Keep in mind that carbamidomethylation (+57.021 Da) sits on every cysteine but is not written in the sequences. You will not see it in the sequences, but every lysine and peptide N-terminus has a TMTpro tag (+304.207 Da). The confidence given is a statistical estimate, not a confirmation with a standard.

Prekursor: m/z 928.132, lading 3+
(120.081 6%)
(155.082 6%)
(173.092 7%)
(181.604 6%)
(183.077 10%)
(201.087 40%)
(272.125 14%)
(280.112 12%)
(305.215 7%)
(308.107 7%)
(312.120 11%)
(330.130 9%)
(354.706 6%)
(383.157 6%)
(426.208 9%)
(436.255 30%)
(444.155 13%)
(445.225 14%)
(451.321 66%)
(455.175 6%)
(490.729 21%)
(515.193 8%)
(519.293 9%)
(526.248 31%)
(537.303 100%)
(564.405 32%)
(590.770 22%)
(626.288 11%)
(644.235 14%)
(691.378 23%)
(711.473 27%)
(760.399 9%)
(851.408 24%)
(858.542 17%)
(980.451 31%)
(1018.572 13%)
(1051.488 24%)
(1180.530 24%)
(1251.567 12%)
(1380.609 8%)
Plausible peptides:
#1 MTPGCEAEAEAEALCFFIK 99%
Chemical formula: C110[13C]14H194N24[15N]4O37S3
Theoretical neutral mass: 2781.3673 Da
Intensity explained: 82%
Backbone bonds with an ion: 14 of 18
What each peak is:
(120.081 6%) "Imm-F"
(155.082 6%) "int PG"
(173.092 7%) "int EA-CO"
(181.604 6%) "n/a"
(183.077 10%) "int EA-H2O"
(201.087 40%) "int EA"
(272.125 14%) "int AEA"
(280.112 12%) "int CF-CO"
(305.215 7%) "intact tag"
(308.107 7%) "int CF"
(312.120 11%) "int EAE-H2O"
(330.130 9%) "int EAE"
(354.706 6%) "n/a"
(383.157 6%) "n/a"
(426.208 9%) "n/a"
(436.255 30%) "b1"
(444.155 13%) "int PGCE"
(445.225 14%) "n/a"
(451.321 66%) "y1"
(455.175 6%) "int CFF"
(490.729 21%) "n/a"
(515.193 8%) "int PGCEA"
(519.293 9%) "b2-H2O"
(526.248 31%) "n/a"
(537.303 100%) "b2"
(564.405 32%) "y2"
(590.770 22%) "n/a"
(626.288 11%) "n/a"
(644.235 14%) "int PGCEAE"
(691.378 23%) "b4"
(711.473 27%) "y3"
(760.399 9%) "n/a"
(851.408 24%) "b5"
(858.542 17%) "y4"
(980.451 31%) "b6"
(1018.572 13%) "y5"
(1051.488 24%) "b7"
(1180.530 24%) "b8"
(1251.567 12%) "b9"
(1380.609 8%) "b10"

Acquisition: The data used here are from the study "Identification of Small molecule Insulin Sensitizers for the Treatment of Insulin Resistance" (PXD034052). The sample was sourced from Mus musculus. Experimental condition: multiplex: pooled TMTpro-16plex channels of mixed experimental conditions. The protease used was trypsin. Spectra from Orbitrap Eclipse, fragmentation method HCD.